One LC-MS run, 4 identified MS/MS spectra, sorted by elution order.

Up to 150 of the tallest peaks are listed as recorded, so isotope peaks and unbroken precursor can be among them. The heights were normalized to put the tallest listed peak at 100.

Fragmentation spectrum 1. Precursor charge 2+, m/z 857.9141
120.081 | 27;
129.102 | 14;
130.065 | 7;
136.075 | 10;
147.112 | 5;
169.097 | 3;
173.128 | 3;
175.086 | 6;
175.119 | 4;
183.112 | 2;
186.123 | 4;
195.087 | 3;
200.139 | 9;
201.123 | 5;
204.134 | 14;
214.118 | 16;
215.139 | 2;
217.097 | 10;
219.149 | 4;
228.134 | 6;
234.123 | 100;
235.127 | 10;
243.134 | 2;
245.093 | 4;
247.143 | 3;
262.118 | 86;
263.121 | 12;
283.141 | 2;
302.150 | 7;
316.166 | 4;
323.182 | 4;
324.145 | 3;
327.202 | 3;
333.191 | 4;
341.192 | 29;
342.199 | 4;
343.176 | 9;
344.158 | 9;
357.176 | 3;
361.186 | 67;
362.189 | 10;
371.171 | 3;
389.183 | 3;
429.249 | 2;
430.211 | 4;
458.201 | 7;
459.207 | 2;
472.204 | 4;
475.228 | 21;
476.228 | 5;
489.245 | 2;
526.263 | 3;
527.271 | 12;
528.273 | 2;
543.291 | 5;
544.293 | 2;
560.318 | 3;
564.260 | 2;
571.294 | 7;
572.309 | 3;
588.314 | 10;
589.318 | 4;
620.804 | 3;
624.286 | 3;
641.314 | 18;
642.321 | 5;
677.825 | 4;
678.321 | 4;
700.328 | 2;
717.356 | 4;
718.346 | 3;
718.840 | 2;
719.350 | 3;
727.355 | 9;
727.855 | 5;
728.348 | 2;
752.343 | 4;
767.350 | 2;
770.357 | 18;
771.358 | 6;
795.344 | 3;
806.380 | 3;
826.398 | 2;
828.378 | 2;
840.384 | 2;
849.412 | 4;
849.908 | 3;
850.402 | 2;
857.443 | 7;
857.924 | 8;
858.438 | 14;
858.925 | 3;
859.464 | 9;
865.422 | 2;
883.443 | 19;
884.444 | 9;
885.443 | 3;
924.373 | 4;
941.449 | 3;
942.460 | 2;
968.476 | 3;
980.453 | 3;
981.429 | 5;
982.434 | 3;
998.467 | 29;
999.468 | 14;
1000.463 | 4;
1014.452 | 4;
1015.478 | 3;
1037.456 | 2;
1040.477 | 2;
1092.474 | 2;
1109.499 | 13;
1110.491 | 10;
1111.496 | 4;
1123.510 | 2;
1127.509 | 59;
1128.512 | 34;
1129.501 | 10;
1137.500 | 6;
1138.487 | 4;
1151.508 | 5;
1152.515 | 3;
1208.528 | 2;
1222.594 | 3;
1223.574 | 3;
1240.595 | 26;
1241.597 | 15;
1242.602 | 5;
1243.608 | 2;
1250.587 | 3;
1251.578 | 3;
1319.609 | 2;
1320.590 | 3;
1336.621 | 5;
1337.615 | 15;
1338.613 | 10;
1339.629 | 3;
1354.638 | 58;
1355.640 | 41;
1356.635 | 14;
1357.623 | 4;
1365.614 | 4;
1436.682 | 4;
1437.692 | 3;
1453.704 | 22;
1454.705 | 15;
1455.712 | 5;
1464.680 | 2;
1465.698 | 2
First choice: NFVNIEDLENWHGK [firm]
Precursor mass error: +1.5 ppm
Protein: transketolase (100115215, A0A7M7G1J0)
Precursor neutral mass: 1713.814 Da
Matched peaks: 120.08 = immonium F | 129.10 = y1-H2O | 147.11 = y1 | 186.12 = y2-H2O | 195.09 = internal-HG | 200.14 = internal-NI-CO | 204.13 = y2 | 214.12 = internal-VN | 215.14 = internal-IE-CO | 219.15 = internal-FV-CO | 228.13 = internal-NI | 234.12 = a2 | 235.13 = a2 isotope | 243.13 = internal-IE | 245.09 = b2-NH3 | 247.14 = internal-FV | 262.12 = b2 | 263.12 = b2 isotope | 323.18 = y3-H2O | 324.15 = internal-WH | 327.20 = internal-VNI | 333.19 = a3 | 341.19 = y3 | 343.18 = b3-H2O | 344.16 = b3-NH3 | 357.18 = internal-NIE | 361.19 = b3 | 362.19 = b3 isotope | 458.20 = b4-NH3 | 459.21 = b4-NH3 isotope | 472.20 = internal-NIED | 475.23 = b4 | 476.23 = b4 isotope | 527.27 = y4 | 528.27 = y4 isotope | 560.32 = a5 | 564.26 = y9 2+ | 588.31 = b5 | 589.32 = b5 isotope | 620.80 = y10 2+ | 624.29 = y5-NH3 | 641.31 = y5 | 642.32 = y5 isotope | 677.83 = y11 2+ | 678.32 = y11 2+ isotope | 700.33 = b6-NH3 | 717.36 = b6 | 718.35 = y12-H2O 2+ | 727.36 = y12 2+ | 727.86 = y12 2+ isotope | 752.34 = y6-H2O | 770.36 = y6 | 771.36 = y6 isotope | 865.42 = y7-H2O | 883.44 = y7 | 884.44 = y7 isotope | 885.44 = y7 2nd isotope | 980.45 = y8-H2O | 998.47 = y8 | 999.47 = y8 isotope | 1109.50 = y9-H2O | 1127.51 = y9 | 1128.51 = y9 isotope | 1223.57 = y10-NH3 | 1240.60 = y10 | 1241.60 = y10 isotope | 1242.60 = y10 2nd isotope | 1243.61 = y10 3rd isotope | 1336.62 = y11-H2O | 1337.62 = y11-NH3 | 1338.61 = y11-NH3 isotope | 1354.64 = y11 | 1355.64 = y11 isotope | 1356.64 = y11 2nd isotope | 1436.68 = y12-NH3 | 1437.69 = y12-NH3 isotope | 1453.70 = y12 | 1454.71 = y12 isotope | 1455.71 = y12 2nd isotope

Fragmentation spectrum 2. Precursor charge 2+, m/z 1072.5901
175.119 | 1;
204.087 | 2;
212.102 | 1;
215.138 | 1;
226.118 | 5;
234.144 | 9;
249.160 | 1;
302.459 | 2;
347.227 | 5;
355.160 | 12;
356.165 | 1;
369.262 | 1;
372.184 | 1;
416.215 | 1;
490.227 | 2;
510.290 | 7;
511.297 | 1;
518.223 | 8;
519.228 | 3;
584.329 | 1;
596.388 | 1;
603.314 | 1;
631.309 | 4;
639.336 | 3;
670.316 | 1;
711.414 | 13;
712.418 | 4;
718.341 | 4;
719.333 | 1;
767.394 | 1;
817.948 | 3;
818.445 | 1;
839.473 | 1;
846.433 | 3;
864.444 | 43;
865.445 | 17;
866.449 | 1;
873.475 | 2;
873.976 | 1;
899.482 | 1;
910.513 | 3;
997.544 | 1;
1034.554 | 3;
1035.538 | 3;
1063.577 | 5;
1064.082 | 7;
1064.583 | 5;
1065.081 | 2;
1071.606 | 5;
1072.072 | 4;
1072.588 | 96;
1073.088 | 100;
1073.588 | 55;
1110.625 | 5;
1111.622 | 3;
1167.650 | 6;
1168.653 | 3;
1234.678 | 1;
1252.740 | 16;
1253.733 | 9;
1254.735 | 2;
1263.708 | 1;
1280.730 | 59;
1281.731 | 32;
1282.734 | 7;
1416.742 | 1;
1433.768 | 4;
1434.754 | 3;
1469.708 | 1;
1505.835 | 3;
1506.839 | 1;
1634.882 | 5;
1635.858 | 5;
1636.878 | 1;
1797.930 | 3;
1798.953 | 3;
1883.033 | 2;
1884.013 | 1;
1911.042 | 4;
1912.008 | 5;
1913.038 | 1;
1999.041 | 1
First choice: RVINLDQASLGIPQEYLSK [firm]
Precursor mass error: +0.9 ppm
Protein: Membrane metallo-endopeptidase-like 1 (A0A7M7H6E2)
Precursor neutral mass: 2143.166 Da
Matched peaks: 226.12 = internal-PQ | 234.14 = y2 | 347.23 = y3 | 355.16 = internal-PQE | 356.17 = internal-PQE isotope | 369.26 = b3 | 510.29 = y4 | 511.30 = y4 isotope | 518.22 = internal-PQEY | 519.23 = internal-PQEY isotope | 584.33 = b11 2+ | 596.39 = b5 | 631.31 = internal-PQEYL | 639.34 = y5 | 711.41 = b6 | 712.42 = b6 isotope | 718.34 = internal-PQEYLS | 767.39 = y6 | 817.95 = b15 2+ | 818.45 = b15 2+ isotope | 839.47 = b7 | 846.43 = y7-H2O | 864.44 = y7 | 865.45 = y7 isotope | 866.45 = y7 2nd isotope | 899.48 = b16 2+ | 910.51 = b8 | 997.54 = b9 | 1034.55 = y9 | 1063.58 = precursor-H2O 2+ | 1064.08 = precursor-H2O 2+ isotope | 1064.58 = precursor-H2O 2+ 2nd isotope | 1065.08 = precursor-H2O 2+ 3rd isotope | 1072.59 = precursor 2+ | 1073.09 = precursor 2+ isotope | 1073.59 = precursor 2+ 2nd isotope | 1110.63 = b10 | 1111.62 = b10 isotope | 1167.65 = b11 | 1168.65 = b11 isotope | 1234.68 = y11 | 1252.74 = a12 | 1253.73 = a12 isotope | 1254.74 = a12 2nd isotope | 1263.71 = b12-NH3 | 1280.73 = b12 | 1281.73 = b12 isotope | 1282.73 = b12 2nd isotope | 1416.74 = y13-NH3 | 1433.77 = y13 | 1505.84 = b14 | 1506.84 = b14 isotope | 1634.88 = b15 | 1797.93 = b16 | 1883.03 = a17 | 1911.04 = b17

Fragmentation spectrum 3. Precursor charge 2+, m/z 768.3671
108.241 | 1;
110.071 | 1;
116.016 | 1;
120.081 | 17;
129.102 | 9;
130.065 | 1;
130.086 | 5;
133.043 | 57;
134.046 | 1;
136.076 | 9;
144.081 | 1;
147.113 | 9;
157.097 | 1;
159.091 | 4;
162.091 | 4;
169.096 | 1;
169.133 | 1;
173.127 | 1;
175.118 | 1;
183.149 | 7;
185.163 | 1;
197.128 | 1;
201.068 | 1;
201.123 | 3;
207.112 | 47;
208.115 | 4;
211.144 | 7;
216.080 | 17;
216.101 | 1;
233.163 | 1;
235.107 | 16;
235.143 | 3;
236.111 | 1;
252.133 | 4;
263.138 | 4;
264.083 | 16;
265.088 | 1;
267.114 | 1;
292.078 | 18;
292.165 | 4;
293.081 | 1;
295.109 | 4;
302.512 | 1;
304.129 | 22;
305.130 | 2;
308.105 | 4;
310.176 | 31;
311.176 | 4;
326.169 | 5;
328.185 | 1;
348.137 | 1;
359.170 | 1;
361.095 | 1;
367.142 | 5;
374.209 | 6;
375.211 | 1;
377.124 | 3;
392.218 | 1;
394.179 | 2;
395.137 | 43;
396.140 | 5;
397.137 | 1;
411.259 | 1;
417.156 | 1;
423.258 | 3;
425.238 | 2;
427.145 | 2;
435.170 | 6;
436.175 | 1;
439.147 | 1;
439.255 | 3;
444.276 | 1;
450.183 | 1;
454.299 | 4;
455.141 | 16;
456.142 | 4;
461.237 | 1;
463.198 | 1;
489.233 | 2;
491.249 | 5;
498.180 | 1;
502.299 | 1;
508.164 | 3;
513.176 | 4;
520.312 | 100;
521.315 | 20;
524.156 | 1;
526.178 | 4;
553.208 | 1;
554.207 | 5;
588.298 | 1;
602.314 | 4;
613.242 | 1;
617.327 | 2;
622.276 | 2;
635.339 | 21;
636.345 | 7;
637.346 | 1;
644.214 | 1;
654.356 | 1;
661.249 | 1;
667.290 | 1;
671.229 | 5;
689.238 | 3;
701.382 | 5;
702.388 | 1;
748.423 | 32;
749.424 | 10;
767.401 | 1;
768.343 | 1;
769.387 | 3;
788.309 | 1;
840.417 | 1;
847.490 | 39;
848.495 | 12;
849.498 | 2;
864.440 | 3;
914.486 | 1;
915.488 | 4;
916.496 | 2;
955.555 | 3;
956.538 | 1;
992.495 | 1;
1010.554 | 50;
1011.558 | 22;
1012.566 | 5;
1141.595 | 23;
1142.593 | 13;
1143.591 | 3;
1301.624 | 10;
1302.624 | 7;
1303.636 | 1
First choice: SFC[Carbamidomethyl]MYVLDPIYK [firm]
Precursor mass error: -0.2 ppm
Protein: Tr-type G domain-containing protein (A0A7M7G7I0)
Precursor neutral mass: 1534.720 Da
Matched peaks: 120.08 = immonium F | 129.10 = y1-H2O | 130.09 = y1-NH3 | 133.04 = immonium C(cam) | 134.05 = immonium C(cam) isotope | 136.08 = immonium Y | 147.11 = y1 | 183.15 = internal-PI-CO | 207.11 = a2 | 208.12 = a2 isotope | 211.14 = internal-PI | 235.11 = b2 | 235.14 = internal-YV-CO | 236.11 = b2 isotope | 263.14 = internal-YV | 264.08 = internal-C[Carbamidomethyl]M-CO | 265.09 = internal-C[Carbamidomethyl]M-CO isotope | 267.11 = internal-MY-CO | 292.08 = internal-C[Carbamidomethyl]M | 292.17 = y2-H2O | 293.08 = internal-C[Carbamidomethyl]M isotope | 295.11 = internal-MY | 308.11 = internal-FC[Carbamidomethyl] | 310.18 = y2 | 311.18 = y2 isotope | 326.17 = internal-LDP | 328.19 = internal-VLD | 367.14 = a3 | 374.21 = internal-PIY | 375.21 = internal-PIY isotope | 377.12 = b3-H2O | 394.18 = internal-MYV | 395.14 = b3 | 396.14 = b3 isotope | 423.26 = y3 | 425.24 = internal-VLDP | 439.15 = internal-FC[Carbamidomethyl]M | 439.26 = internal-LDPI | 455.14 = internal-C[Carbamidomethyl]MY | 456.14 = internal-C[Carbamidomethyl]MY isotope | 489.23 = internal-DPIY | 491.25 = internal-YVLD | 498.18 = a4 | 502.30 = y4-H2O | 508.16 = b4-H2O | 520.31 = y4 | 521.32 = y4 isotope | 526.18 = b4 | 554.21 = internal-C[Carbamidomethyl]MYV | 617.33 = y5-H2O | 635.34 = y5 | 636.35 = y5 isotope | 637.35 = y5 2nd isotope | 661.25 = a5 | 671.23 = b5-H2O | 689.24 = b5 | 748.42 = y6 | 749.42 = y6 isotope | 788.31 = b6 | 847.49 = y7 | 848.50 = y7 isotope | 849.50 = y7 2nd isotope | 1010.55 = y8 | 1011.56 = y8 isotope | 1012.57 = y8 2nd isotope | 1141.60 = y9 | 1142.59 = y9 isotope | 1143.59 = y9 2nd isotope | 1301.62 = y10 | 1302.62 = y10 isotope | 1303.64 = y10 2nd isotope

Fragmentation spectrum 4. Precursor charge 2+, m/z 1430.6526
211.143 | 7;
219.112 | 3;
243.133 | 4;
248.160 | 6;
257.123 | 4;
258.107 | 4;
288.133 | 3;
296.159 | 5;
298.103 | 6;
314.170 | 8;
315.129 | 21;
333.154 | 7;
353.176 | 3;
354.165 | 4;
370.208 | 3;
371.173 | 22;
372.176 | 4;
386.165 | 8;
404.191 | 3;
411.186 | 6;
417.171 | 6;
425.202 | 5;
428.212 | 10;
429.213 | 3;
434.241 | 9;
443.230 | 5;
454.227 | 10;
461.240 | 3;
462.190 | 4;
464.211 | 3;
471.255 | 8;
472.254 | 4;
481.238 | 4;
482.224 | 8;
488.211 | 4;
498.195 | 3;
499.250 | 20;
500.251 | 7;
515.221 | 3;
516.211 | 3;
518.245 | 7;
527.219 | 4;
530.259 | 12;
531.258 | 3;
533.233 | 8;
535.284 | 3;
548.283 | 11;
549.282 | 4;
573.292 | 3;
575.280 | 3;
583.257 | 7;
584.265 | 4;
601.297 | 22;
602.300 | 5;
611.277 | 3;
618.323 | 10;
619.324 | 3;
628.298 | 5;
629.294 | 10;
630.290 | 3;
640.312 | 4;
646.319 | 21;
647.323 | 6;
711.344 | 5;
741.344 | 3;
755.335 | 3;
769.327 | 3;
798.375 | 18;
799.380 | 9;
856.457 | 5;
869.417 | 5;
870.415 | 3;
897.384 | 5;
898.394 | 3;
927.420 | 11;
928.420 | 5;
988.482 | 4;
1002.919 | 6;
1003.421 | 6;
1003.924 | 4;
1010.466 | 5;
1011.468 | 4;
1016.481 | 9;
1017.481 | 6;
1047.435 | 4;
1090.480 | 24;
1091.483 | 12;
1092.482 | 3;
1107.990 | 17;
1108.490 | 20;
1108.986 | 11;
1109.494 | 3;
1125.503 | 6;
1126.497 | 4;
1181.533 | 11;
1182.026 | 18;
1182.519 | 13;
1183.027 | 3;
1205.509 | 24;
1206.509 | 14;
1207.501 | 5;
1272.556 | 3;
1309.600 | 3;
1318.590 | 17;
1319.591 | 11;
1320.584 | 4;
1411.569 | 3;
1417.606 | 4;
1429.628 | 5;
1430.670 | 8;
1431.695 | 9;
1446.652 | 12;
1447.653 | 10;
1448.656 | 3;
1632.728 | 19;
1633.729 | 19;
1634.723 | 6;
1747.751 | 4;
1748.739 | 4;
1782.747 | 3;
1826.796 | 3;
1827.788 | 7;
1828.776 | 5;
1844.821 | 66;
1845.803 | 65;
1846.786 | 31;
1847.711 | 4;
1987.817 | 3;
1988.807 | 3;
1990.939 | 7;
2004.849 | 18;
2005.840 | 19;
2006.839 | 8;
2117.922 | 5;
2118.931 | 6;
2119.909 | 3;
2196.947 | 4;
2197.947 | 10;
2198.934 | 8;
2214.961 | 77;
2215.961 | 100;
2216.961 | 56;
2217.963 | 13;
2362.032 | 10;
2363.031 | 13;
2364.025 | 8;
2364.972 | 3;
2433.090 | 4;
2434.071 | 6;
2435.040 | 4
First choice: GQELAFPLC[Carbamidomethyl]PDWQIDYESYNWTK [firm]
Precursor mass error: +2.0 ppm
Protein: Elongation factor 1-gamma (103316711, A0A7M7H607)
Precursor neutral mass: 2859.291 Da
Matched peaks: 211.14 = internal-PL | 219.11 = internal-AF | 243.13 = internal-EL | 248.16 = y2 | 258.11 = internal-QE | 288.13 = internal-WT | 296.16 = internal-ELA-H2O | 298.10 = b3-NH3 | 314.17 = internal-ELA | 315.13 = b3 | 371.17 = internal-PLC[Carbamidomethyl] | 372.18 = internal-PLC[Carbamidomethyl] isotope | 411.19 = b4-NH3 | 428.21 = b4 | 429.21 = b4 isotope | 434.24 = y3 | 461.24 = internal-ELAF | 471.26 = a5 | 472.25 = a5 isotope | 481.24 = b5-H2O | 482.22 = b5-NH3 | 499.25 = b5 | 500.25 = b5 isotope | 518.25 = internal-FPLC[Carbamidomethyl] | 548.28 = y4 | 549.28 = y4 isotope | 583.26 = internal-PLC[Carbamidomethyl]PD | 584.27 = internal-PLC[Carbamidomethyl]PD isotope | 618.32 = a6 | 619.32 = a6 isotope | 629.29 = b6-NH3 | 640.31 = internal-PDWQI | 646.32 = b6 | 647.32 = b6 isotope | 711.34 = y5 | 755.34 = internal-PDWQID | 769.33 = internal-PLC[Carbamidomethyl]PDW | 798.38 = y6 | 799.38 = y6 isotope | 856.46 = b8 | 927.42 = y7 | 928.42 = y7 isotope | 1002.92 = y15 2+ | 1003.42 = y15 2+ isotope | 1003.92 = y15 2+ 2nd isotope | 1016.48 = b9 | 1017.48 = b9 isotope | 1090.48 = y8 | 1091.48 = y8 isotope | 1092.48 = y8 2nd isotope | 1107.99 = y17 2+ | 1108.49 = y17 2+ isotope | 1108.99 = y17 2+ 2nd isotope | 1109.49 = y17 2+ 3rd isotope | 1181.53 = y18 2+ | 1182.03 = y18 2+ isotope | 1182.52 = y18 2+ 2nd isotope | 1183.03 = y18 2+ 3rd isotope | 1205.51 = y9 | 1206.51 = y9 isotope | 1318.59 = y10 | 1319.59 = y10 isotope | 1320.58 = y10 2nd isotope | 1446.65 = y11 | 1447.65 = y11 isotope | 1448.66 = y11 2nd isotope | 1632.73 = y12 | 1633.73 = y12 isotope | 1634.72 = y12 2nd isotope | 1747.75 = y13 | 1826.80 = y14-H2O | 1827.79 = y14-NH3 | 1828.78 = y14-NH3 isotope | 1844.82 = y14 | 1987.82 = y15-NH3 | 1988.81 = y15-NH3 isotope | 2004.85 = y15 | 2005.84 = y15 isotope | 2006.84 = y15 2nd isotope | 2117.92 = y16 | 2118.93 = y16 isotope | 2196.95 = y17-H2O | 2197.95 = y17-NH3 | 2198.93 = y17-NH3 isotope | 2214.96 = y17 | 2215.96 = y17 isotope | 2216.96 = y17 2nd isotope | 2217.96 = y17 3rd isotope | 2362.03 = y18 | 2363.03 = y18 isotope | 2364.03 = y18 2nd isotope | 2433.09 = y19

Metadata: The sample derives from Nasonia vitripennis. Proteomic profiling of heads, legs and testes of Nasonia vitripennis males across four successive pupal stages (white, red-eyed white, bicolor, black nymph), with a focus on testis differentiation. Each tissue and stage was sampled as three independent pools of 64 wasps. Proteins were digested with trypsin. Instrument: Q Exactive HF.